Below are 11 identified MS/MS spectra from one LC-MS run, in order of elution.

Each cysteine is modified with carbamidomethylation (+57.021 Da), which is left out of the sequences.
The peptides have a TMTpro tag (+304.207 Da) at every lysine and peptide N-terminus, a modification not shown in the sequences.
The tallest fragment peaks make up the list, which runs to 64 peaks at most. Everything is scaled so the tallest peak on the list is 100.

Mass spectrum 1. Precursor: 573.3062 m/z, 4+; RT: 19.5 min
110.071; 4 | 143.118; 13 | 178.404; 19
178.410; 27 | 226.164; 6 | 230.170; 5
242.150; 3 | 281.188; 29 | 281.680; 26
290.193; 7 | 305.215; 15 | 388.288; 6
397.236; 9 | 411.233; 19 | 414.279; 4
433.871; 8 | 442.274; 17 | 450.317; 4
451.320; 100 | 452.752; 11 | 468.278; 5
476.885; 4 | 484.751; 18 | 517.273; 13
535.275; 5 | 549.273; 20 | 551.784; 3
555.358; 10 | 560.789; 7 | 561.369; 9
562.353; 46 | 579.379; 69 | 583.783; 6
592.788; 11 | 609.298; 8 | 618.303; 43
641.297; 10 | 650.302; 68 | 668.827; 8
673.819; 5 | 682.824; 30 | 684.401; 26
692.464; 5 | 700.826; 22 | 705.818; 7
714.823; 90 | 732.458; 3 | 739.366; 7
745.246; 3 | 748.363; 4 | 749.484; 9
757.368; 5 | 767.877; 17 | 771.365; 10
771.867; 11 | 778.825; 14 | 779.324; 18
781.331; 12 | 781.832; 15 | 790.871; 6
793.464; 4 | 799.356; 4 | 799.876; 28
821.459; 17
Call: HIEHM(ox)ESDELGLQK (firm)
Elemental formula: C86[13C]14H162N22[15N]4O32S | Explained intensity: 65% | Protein: E3 ubiquitin-protein ligase BRE1B (RNF40, O75150) | Residues: 426-439 | Neutral mass: 2289.196 Da
Peak assignments:
y1: 451.320
b9^2: 714.823
y2: 579.379
b8^2: 650.302
y2-NH3: 562.353
b11^2: 799.876
y2-NH3^2: 281.680
b3: 684.401
b6^2: 549.273
b4^2: 411.233
b5^2: 484.751
b4: 821.459
b1: 442.274
intact tag: 305.215
b10^2+i: 771.867
b7^2: 592.788
b10^2: 771.365
b8-H2O^2: 641.297
b2: 555.358
y4: 749.484
y2-H2O: 561.369
b8^3: 433.871
b9-H2O^2: 705.818
y2^2: 290.193
y1^2: 226.164
b11-H2O^2: 790.871
b7-H2O^2: 583.783
y3: 692.464
b9^3: 476.885
a4: 793.464
a1: 414.279
immonium H: 110.071
y4-NH3: 732.458
LQ internal: 242.150

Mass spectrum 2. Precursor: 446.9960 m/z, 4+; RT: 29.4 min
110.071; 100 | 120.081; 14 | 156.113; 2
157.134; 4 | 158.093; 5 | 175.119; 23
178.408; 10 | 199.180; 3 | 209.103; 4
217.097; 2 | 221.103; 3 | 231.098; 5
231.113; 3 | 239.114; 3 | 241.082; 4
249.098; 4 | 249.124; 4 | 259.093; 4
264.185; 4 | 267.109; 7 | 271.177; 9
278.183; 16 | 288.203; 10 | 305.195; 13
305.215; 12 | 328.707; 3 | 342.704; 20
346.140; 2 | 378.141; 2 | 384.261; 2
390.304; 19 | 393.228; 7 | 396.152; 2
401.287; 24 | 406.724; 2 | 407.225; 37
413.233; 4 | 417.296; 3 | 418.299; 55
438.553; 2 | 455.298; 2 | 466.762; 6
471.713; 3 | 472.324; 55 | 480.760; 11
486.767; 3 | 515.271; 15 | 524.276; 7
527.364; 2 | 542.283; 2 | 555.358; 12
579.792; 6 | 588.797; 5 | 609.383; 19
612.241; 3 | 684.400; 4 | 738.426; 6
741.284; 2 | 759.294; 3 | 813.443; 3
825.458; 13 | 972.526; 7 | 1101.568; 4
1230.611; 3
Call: IHEEFSEHALLR (firm)
Elemental formula: C74[13C]7H126N20[15N]2O23 | Explained intensity: 89% | Protein: Exosome complex exonuclease RRP44 (DIS3, Q9Y2L1) | Residues: 678-689 | Neutral mass: 1783.955 Da
Peak assignments:
immonium H: 110.071
y4: 472.324
b1: 418.299
b4^2: 407.225
y3: 401.287
y1: 175.119
b3^2: 342.704
a1: 390.304
y5: 609.383
b2^2: 278.183
b6-H2O^2: 515.271
immonium F: 120.081
y5^2: 305.195
y7: 825.458
intact tag: 305.215
b2: 555.358
b5^2: 480.760
y2: 288.203
y2-NH3: 271.177
HE internal: 267.109
y8: 972.526
b6^2: 524.276
y6: 738.426
b7-H2O^2: 579.792
EE-CO internal: 231.098
b7^2: 588.797
y1-NH3: 158.093
b3: 684.400
HE-H2O internal: 249.098
HA internal: 209.103
EE-H2O internal: 241.082
y7^2: 413.233
y9: 1101.568
EE internal: 259.093
b4: 813.443
HE-CO internal: 239.114
y8^2: 486.767
y10: 1230.611
b8^3: 438.553
a2: 527.364
HEE internal: 396.152
y3-NH3: 384.261
HEE-H2O internal: 378.141
y4-NH3: 455.298
y9-H2O^2: 542.283

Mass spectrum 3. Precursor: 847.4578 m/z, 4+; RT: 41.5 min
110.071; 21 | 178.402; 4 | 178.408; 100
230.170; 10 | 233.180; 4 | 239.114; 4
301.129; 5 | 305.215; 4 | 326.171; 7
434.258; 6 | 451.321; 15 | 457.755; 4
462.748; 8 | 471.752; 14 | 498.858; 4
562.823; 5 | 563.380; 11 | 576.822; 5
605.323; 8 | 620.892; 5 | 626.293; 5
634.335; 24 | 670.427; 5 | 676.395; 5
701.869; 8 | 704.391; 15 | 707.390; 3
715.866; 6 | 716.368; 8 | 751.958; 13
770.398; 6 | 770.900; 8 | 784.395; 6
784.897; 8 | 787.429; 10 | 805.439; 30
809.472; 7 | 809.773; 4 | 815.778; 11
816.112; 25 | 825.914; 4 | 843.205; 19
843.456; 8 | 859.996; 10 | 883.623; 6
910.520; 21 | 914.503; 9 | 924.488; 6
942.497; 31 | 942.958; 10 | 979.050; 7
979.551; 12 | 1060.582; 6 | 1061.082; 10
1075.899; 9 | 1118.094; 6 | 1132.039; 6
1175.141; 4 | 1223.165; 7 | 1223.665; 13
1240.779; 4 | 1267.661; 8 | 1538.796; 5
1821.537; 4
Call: ENGVTHPIDYHTTDYVDEIKK (firm)
Elemental formula: C133[13C]21H239N31[15N]6O47 | Explained intensity: 73% | Protein: Synaptic vesicle membrane protein VAT-1 homolog (VAT1, Q99536) | Residues: 231-251 | Neutral mass: 3385.802 Da
Peak assignments:
b6: 942.497
b5: 805.439
y15^3+i: 816.112
b9^2: 634.335
y10^2: 910.520
immonium H: 110.071
p-NH3^4: 843.205
b4: 704.391
y1: 451.321
b6^2: 471.752
y15^2+i: 1223.665
y7^2: 751.958
y11^2+i: 979.551
y4^2: 563.380
y15^3: 815.778
y12^2+i: 1061.082
b14^2: 942.958
b5-H2O: 787.429
y9^2: 859.996
a6: 914.503
b10^2+i: 716.368
p-NH3^4+i: 843.456
b9: 1267.661
b6-H2O^2: 462.748
b11^2+i: 784.897
b3: 605.323
y15^2: 1223.165
y11^2: 979.050
PID internal: 326.171
y8^2: 809.472
y13^2: 1118.094
y2: 883.623
b6-H2O: 924.488
b10^2: 715.866
b1: 434.258
y12^2: 1060.582
b11^2: 784.395
y6^2: 670.427
b8^2: 576.822
YH internal: 301.129
PIDYH internal: 626.293
y5^2: 620.892
a4: 676.395
y5: 1240.779
intact tag: 305.215
b12-H2O^2: 825.914
y3^2: 498.858
TH internal: 239.114
y12^3: 707.390

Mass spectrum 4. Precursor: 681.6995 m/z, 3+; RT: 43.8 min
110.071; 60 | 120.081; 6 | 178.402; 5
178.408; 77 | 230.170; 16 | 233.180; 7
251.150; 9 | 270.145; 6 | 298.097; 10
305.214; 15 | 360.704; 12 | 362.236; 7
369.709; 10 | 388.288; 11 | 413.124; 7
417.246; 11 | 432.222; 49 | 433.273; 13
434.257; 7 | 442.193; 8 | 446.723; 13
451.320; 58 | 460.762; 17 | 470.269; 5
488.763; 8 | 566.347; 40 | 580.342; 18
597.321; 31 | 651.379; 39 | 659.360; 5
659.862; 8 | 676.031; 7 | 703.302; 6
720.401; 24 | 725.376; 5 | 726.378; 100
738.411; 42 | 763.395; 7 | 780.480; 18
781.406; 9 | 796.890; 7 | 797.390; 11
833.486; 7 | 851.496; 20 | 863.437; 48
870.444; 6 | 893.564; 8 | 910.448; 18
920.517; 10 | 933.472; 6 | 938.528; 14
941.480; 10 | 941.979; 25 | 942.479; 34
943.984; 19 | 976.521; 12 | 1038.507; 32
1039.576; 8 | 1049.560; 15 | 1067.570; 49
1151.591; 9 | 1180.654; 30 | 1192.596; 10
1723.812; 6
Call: GAFASLSELHCDK (firm)
Elemental formula: C77[13C]14H145N19[15N]4O27S | Explained intensity: 62% | Protein: Hemoglobin fetal subunit beta (P02081) | Residues: 82-94 | Neutral mass: 2042.077 Da
Peak assignments:
y3: 726.378
immonium H: 110.071
y1: 451.320
y4^2: 432.222
b8: 1067.570
y4: 863.437
b5: 738.411
y2: 566.347
b4: 651.379
b9: 1180.654
b5-H2O: 720.401
b6: 851.496
b3: 580.342
b8-H2O: 1049.560
intact tag: 305.214
b7: 938.528
b2: 433.273
y5: 976.521
b12^2+i: 797.390
HC internal: 298.097
b7-H2O: 920.517
y7: 1192.596
LH internal: 251.150
y5^2: 488.763
a8: 1039.576
HCD internal: 413.124
b1: 362.236
b12^2: 796.890
b6-H2O: 833.486
p-NH3^3: 676.031
immonium F: 120.081
b10^2: 659.360
Likely co-fragmented peptide: EYPSEQIIVTEK, 3+, precursor 682.05. Ions: b2 597.321, y4 780.480, b4 781.406, y5 893.564, b5 910.448, b6 1038.507, b7 1151.591

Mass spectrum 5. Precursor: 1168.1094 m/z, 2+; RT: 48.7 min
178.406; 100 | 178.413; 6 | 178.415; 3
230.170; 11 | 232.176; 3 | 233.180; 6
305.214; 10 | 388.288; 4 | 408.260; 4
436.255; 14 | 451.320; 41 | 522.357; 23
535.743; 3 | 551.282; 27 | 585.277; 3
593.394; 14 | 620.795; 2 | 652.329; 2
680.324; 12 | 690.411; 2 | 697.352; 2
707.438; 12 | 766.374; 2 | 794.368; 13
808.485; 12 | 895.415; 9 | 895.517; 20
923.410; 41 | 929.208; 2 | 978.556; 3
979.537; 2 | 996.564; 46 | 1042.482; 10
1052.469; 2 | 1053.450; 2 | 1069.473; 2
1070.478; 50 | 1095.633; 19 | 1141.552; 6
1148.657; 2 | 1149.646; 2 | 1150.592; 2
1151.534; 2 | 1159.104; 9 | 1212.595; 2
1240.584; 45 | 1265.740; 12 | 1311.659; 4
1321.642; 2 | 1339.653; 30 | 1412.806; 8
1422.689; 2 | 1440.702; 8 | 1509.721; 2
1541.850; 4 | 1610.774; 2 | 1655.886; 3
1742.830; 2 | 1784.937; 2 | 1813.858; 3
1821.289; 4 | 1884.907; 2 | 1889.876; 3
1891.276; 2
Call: MDENEFVAVTSTNAAK (firm)
Elemental formula: C88[13C]14H165N21[15N]4O34S | Explained intensity: 77% | Protein: Dihydropyrimidinase-related protein 4 (DPYSL4, O14531) | Residues: 375-390 | Neutral mass: 2334.204 Da
Peak assignments:
b6: 1070.478
y7: 996.564
b8: 1240.584
b5: 923.410
y1: 451.320
b9: 1339.653
b2: 551.282
y2: 522.357
y6: 895.517
y8: 1095.633
b1: 436.255
y3: 593.394
b4: 794.368
y10: 1265.740
y4: 707.438
b3: 680.324
y5: 808.485
intact tag: 305.214
a6: 1042.482
a5: 895.415
p-H2O^2: 1159.104
y11: 1412.806
b10: 1440.702
y12: 1541.850
a1: 408.260
a9: 1311.659
b14: 1813.858
y7-H2O: 978.556
y13: 1655.886
b15: 1884.907
b10-H2O: 1422.689
y9-H2O: 1148.657
b11-H2O: 1509.721
b6-H2O: 1052.469
y7-NH3: 979.537
a3: 652.329
b7-H2O: 1151.534
y14: 1784.937
y9-NH3: 1149.646
a8: 1212.595
y4-NH3: 690.411
b12-H2O: 1610.774
b13: 1742.830
b6-NH3: 1053.450
b9-H2O: 1321.642
a4: 766.374

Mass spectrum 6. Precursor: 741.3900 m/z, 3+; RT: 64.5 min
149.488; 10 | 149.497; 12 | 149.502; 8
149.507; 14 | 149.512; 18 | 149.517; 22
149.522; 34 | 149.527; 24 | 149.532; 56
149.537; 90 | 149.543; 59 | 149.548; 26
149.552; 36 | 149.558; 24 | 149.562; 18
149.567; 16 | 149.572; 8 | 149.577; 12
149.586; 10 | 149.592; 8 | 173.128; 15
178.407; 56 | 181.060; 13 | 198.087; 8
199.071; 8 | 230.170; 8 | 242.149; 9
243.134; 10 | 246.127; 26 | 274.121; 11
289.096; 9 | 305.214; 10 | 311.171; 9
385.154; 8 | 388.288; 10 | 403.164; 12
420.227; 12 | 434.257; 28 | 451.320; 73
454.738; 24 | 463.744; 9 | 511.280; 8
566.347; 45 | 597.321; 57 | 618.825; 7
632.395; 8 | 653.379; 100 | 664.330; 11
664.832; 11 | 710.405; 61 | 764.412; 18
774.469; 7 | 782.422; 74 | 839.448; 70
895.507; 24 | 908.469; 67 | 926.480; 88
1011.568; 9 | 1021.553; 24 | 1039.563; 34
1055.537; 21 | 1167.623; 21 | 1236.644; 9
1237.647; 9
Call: EYLESLQCLESDK (firm)
Elemental formula: C84[13C]14H158N18[15N]4O33S | Explained intensity: 55% | Neutral mass: 2221.148 Da
Peak assignments:
y3: 653.379
b5: 926.480
y4: 782.422
y1: 451.320
b4: 839.448
b5-H2O: 908.469
b3: 710.405
b2: 597.321
y2: 566.347
b6: 1039.563
b1: 434.257
CL-CO internal: 246.127
y5: 895.507
b6-H2O: 1021.553
b7: 1167.623
y6: 1055.537
y4-H2O: 764.412
CLE internal: 403.164
CL internal: 274.121
intact tag: 305.214
LE internal: 243.134
LQ internal: 242.149
QC internal: 289.096
a6: 1011.568
CLE-H2O internal: 385.154

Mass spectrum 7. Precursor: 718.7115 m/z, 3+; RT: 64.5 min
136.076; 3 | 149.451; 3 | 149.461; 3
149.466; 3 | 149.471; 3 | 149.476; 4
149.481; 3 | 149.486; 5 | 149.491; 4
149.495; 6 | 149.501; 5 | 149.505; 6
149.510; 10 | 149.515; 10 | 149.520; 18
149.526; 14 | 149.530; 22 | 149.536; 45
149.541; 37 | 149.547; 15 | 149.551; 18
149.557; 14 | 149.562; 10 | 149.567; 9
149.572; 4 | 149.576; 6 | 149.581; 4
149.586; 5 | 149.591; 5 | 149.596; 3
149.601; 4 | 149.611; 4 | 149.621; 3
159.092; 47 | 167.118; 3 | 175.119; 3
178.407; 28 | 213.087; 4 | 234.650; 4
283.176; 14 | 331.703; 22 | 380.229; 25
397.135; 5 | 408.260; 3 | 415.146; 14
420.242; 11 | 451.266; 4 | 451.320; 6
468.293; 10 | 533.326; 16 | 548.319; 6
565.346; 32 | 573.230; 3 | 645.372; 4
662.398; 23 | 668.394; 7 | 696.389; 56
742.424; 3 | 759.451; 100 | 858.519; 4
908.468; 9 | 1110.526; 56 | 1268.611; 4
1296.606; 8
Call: DLYPDSDWVPPPPPVR (firm)
Elemental formula: C95[13C]7H149N21[15N]2O28 | Explained intensity: 58% | Protein: RNA-binding protein 15 (RBM15, Q96T37) | Residues: 579-594 | Neutral mass: 2153.113 Da
Peak assignments:
y7: 759.451
b3: 696.389
b7: 1110.526
immonium W: 159.092
y5: 565.346
y7^2: 380.229
y6: 662.398
y6^2: 331.703
b2: 533.326
PDSD internal: 415.146
y5^2: 283.176
b1: 420.242
y4: 468.293
b5: 908.468
b8: 1296.606
a3: 668.394
y5-NH3: 548.319
PD internal: 213.087
y4^2: 234.650
y6-NH3: 645.372
y4-NH3: 451.266
y8: 858.519
a8: 1268.611
y7-NH3: 742.424
y1: 175.119
immonium Y: 136.076

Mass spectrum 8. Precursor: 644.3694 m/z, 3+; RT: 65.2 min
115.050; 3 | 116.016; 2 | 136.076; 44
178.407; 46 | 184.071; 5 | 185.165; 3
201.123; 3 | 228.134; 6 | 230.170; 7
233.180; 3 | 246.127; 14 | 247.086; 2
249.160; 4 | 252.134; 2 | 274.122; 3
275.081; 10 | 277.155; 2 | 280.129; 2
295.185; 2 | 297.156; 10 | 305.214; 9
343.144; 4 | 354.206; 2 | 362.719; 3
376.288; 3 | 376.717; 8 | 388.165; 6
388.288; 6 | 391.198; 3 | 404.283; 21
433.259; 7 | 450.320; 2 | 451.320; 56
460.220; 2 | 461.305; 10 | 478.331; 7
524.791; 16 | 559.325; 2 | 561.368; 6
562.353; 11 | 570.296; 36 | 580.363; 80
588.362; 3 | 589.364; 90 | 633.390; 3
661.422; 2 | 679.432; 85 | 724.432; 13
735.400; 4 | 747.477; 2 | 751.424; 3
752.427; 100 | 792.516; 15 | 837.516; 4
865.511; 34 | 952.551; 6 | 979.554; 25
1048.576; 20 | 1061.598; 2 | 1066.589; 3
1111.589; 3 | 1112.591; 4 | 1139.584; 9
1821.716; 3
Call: VGQYLNCIVEK (firm)
Elemental formula: C74[13C]14H145N17[15N]4O24S | Explained intensity: 80% | Protein: Protein RRP5 homolog (PDCD11, Q14690) | Residues: 235-245 | Neutral mass: 1930.086 Da
Peak assignments:
b4: 752.427
b3: 589.364
y3: 679.432
y2: 580.363
y1: 451.320
immonium Y: 136.076
b5: 865.511
b6: 979.554
b1: 404.283
y6-H2O: 1048.576
y6-H2O^2: 524.791
y4: 792.516
CI-CO internal: 246.127
a4: 724.432
y2-H2O: 562.353
b2: 461.305
NC internal: 275.081
b7: 1139.584
intact tag: 305.214
LN internal: 228.134
y5: 952.551
a3: 561.368
LNC internal: 388.165
a5: 837.516
YL-CO internal: 249.160
a7+i: 1112.591
b4-NH3: 735.400
a1: 376.288
y6: 1066.589
a7: 1111.589
YLN internal: 391.198
CI internal: 274.122
NC-CO internal: 247.086
YL internal: 277.155
y3-H2O: 661.422

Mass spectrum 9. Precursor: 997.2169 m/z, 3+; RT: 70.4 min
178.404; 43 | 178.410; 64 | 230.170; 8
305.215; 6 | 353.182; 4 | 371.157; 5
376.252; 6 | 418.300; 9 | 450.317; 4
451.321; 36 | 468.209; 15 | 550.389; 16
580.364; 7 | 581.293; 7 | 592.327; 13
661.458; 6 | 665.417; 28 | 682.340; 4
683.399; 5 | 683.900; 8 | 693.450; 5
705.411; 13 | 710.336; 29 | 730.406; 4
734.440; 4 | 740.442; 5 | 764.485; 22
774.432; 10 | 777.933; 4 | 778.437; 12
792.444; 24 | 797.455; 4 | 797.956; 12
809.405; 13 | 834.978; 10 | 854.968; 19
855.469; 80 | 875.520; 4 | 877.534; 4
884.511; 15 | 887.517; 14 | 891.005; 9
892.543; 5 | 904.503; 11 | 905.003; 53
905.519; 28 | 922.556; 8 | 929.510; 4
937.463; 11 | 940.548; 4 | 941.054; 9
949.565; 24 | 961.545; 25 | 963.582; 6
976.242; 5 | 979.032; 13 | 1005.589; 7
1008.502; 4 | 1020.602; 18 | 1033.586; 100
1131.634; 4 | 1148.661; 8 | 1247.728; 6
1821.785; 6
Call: ATDLSIQPPSADLEVQAGQVDVK (firm)
Elemental formula: C118[13C]14H219N29[15N]4O44 | Explained intensity: 46% | Protein: Protein AHNAK2 (AHNAK2, Q8IVF2) | Neutral mass: 2988.629 Da
Peak assignments:
b7: 1033.586
y1: 451.321
y3: 665.417
b6: 905.519
y6: 949.565
b5: 792.444
y4: 764.485
y7: 1020.602
y2: 550.389
PPSAD internal: 468.209
b6-H2O: 887.517
y16^2: 979.032
b3: 592.327
b4: 705.411
b5-H2O: 774.432
y8: 1148.661
PPSADL internal: 581.293
a7: 1005.589
y9: 1247.728
intact tag: 305.215
b1: 376.252
y5: 892.543
PSAD internal: 371.157
PPSA internal: 353.182
y5-NH3: 875.520
a6: 877.534
y8-NH3: 1131.634

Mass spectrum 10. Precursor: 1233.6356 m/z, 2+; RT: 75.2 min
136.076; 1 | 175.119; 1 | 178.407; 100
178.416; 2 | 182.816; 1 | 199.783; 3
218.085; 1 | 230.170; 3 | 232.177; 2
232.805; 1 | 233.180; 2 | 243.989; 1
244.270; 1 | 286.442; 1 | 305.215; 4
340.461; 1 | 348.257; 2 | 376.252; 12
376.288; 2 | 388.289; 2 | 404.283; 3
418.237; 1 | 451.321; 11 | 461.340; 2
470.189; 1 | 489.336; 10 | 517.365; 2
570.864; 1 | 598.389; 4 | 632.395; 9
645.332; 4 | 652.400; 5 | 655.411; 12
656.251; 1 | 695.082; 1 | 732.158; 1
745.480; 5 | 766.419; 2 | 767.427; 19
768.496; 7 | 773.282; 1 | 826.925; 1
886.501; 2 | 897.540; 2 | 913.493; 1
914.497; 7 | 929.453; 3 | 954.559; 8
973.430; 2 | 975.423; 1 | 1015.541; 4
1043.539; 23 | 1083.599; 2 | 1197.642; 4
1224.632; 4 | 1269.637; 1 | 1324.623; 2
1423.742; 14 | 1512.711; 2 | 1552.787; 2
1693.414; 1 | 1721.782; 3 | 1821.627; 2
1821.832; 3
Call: ALYDFEPENEGELGFK (firm)
Elemental formula: C101[13C]14H170N20[15N]4O35 | Explained intensity: 48% | Protein: Endophilin-A1 (SH3GL2, Q99962) | Residues: 297-312 | Neutral mass: 2465.257 Da
Peak assignments:
b6: 1043.539
b4: 767.427
y10: 1423.742
b1: 376.252
y3: 655.411
y1: 451.321
b2: 489.336
y6: 954.559
b5: 914.497
y4: 768.496
b3: 652.400
a6: 1015.541
p-H2O^2: 1224.632
y2: 598.389
y8: 1197.642
intact tag: 305.215
y7: 1083.599
y5: 897.540
a2: 461.340
a5: 886.501
y11: 1552.787
a1: 348.257
b10: 1512.711
b8: 1269.637
EPEN internal: 470.189
PENEGE internal: 656.251
immonium Y: 136.076

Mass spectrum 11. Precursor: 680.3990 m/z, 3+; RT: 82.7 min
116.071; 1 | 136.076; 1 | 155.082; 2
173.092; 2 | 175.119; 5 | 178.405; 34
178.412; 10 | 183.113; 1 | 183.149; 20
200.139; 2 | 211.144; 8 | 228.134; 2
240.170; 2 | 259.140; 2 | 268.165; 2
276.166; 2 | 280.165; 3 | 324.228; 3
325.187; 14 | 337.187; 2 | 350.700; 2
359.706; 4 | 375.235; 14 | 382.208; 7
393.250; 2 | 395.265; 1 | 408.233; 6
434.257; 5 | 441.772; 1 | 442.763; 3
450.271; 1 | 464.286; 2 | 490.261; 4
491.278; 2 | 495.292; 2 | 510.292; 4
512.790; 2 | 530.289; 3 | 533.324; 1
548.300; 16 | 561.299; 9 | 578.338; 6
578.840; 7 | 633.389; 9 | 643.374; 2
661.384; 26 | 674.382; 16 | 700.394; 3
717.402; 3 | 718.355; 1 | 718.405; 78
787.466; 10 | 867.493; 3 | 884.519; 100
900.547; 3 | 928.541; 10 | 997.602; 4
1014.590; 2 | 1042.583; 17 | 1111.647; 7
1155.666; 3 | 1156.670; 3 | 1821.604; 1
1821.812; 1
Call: EGGLGPLNIPLLADVTR (firm)
Elemental formula: C85[13C]7H156N22[15N]2O27 | Explained intensity: 81% | Protein: Peroxiredoxin-2 (PRDX2, P32119) | Residues: 93-109 | Neutral mass: 2038.175 Da
Peak assignments:
y8: 884.519
b5: 718.405
b4: 661.384
PL-CO internal: 183.149
b8: 1042.583
y6: 674.382
b3: 548.300
y3: 375.235
PLN internal: 325.187
y7: 787.466
b7: 928.541
a4: 633.389
y5: 561.299
PL internal: 211.144
GPLN internal: 382.208
y10: 1111.647
y1: 175.119
b1: 434.257
PLLAD internal: 510.292
y4: 490.261
y9: 997.602
y8-NH3: 867.493
b5-H2O: 700.394
y8^2: 442.763
b9+i: 1156.670
b9: 1155.666
IPL internal: 324.228
a7: 900.547
b3-H2O: 530.289
LN-CO internal: 200.139
b4-H2O: 643.374
GP internal: 155.082
b2: 491.278
LGP internal: 268.165
a8: 1014.590
y2: 276.166
y2-NH3: 259.140
LN internal: 228.134
PLLA internal: 395.265

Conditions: Species sampled: Homo sapiens. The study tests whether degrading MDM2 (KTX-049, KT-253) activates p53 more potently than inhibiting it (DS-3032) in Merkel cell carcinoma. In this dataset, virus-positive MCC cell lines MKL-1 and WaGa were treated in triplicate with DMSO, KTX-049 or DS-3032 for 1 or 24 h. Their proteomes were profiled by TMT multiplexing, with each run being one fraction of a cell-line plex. Proteins were subjected to digestion with trypsin. Fragment spectra were generated by HCD and measured on Orbitrap Fusion Lumos.